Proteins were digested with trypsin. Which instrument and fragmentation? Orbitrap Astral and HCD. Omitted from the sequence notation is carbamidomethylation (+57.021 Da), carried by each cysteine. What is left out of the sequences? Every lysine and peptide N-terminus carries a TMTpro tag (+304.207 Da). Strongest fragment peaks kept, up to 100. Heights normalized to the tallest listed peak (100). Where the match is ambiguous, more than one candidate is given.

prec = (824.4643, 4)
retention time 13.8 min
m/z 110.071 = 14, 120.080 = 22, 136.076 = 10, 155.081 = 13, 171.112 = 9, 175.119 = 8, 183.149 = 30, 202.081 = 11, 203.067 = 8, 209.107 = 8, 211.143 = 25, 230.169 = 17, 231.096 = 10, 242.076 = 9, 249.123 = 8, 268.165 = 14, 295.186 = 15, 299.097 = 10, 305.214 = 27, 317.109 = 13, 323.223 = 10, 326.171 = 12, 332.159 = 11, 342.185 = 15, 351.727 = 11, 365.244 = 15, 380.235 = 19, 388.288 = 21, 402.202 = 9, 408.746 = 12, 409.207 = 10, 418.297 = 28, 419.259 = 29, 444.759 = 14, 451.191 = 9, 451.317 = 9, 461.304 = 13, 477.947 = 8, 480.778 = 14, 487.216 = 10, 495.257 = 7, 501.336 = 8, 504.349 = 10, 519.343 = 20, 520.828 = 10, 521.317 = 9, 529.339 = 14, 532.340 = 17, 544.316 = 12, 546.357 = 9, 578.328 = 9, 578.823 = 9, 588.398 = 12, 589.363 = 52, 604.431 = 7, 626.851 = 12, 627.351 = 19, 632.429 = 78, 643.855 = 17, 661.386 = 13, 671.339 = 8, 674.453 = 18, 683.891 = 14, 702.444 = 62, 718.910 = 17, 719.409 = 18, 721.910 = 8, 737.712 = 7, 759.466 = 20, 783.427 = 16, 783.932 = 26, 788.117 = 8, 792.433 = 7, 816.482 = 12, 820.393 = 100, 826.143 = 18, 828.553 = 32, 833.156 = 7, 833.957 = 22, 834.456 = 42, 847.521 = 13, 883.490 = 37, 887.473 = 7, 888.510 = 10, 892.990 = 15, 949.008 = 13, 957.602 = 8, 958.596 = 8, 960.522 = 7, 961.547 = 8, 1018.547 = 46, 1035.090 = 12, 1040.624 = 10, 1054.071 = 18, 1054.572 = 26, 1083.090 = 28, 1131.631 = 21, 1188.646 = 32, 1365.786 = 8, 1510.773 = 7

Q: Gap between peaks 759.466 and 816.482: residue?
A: The residue matching the gap of 57.016 is glycine (G), residue mass 57.021.

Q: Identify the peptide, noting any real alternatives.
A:
- NIGIGGSDLGPLMVTEALKPYSSGGPR	0.90

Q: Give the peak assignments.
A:
  136.076 imm(Y)
  175.119 y1
  202.081 int. GGS
  268.165 int. LGP
  305.214 whole tag
  317.109 int. GGSD
  342.185 int. PLM
  419.259 b1
  504.349 a2
  532.340 b2
  589.363 b3
  626.851 y9(2+)
  671.339 int. PLMVTE
  674.453 a4
  702.444 b4
  718.910 y11(2+)
  719.409 y11(2+)+i
  759.466 b5
  783.427 y12(2+)
  783.932 y12(2+)+i
  816.482 b6
  820.393 y8
  833.957 y13(2+)
  834.456 y13(2+)+i
  883.490 y14(2+)
  949.008 y15(2+)
  1018.547 b8
  1054.071 y17(2+)
  1054.572 y17(2+)+i
  1131.631 b9
  1188.646 b10
  1365.786 y10

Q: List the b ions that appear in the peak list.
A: b1, b2, b3, b4, b5, b6, b8, b9 and b10.